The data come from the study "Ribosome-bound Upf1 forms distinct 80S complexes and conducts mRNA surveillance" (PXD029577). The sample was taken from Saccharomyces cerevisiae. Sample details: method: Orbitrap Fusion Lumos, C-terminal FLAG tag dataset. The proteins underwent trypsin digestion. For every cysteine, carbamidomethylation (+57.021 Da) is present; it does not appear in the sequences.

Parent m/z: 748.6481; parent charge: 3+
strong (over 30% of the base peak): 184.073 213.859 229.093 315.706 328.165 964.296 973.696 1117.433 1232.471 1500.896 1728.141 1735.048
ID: NNVGLDGNDLDNDEDGSESHK
Certainty: 60%
Measured neutral mass: 2242.922 Da
Fragment assignments: 1117.433 -> y10; 1232.471 -> y11 +D; 229.093 -> b2 +NN; 328.165 -> b3 +V